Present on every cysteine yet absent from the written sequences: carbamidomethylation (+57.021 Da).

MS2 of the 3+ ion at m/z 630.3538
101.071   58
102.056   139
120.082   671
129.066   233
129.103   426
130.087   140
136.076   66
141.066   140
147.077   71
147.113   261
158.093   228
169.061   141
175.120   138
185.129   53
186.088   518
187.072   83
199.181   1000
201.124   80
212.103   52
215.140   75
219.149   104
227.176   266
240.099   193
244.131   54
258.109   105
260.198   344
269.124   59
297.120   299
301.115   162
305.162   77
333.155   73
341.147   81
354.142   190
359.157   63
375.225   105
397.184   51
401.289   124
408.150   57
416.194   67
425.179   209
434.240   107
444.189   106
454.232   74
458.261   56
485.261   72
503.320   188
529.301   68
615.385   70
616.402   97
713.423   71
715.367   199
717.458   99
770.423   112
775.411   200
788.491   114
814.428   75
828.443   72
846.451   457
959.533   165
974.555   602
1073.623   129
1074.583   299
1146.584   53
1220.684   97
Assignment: LIEQGGAFVGEATIKDIK
Confidence: secure, 99%
Calculated mass: 1888.0306 Da | Intensity explained: 48% | Bonds covered: 11 of 17 | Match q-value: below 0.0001 | Order taken from the database: E3-A7, G10-E11
Ions assigned: imm(Q) 101.071; imm(E) 102.056; imm(F) 120.082; y1-H2O 129.103; y1-NH3 130.087; y1 147.113; a2 199.181; b2 227.176; int(GEA-H2O) 240.099; int(GEA) 258.109; y2 260.198; int(GGAF) 333.155; int(GEAT) 359.157; y3 375.225; int(TIKD) 458.261; y4 503.320; y5 616.402; y6 717.458; y7 788.491; y9 974.555; y10 1073.623; y11 1220.684
Likely interfering peptide: NADIACVDIIR (2+, m/z 630.33): y1 175.120; b2 186.088; b3 301.115; y3 401.289; y5 615.385; y6 775.411; y7 846.451; y8 959.533

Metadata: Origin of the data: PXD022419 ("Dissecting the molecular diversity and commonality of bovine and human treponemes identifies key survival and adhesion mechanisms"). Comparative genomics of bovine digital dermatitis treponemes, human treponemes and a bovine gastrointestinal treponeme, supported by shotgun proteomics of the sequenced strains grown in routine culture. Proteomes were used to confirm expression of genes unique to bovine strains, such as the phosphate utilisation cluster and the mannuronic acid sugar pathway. Experimental condition: material: cell pellet. The proteins underwent trypsin digestion. These spectra were measured on Q Exactive.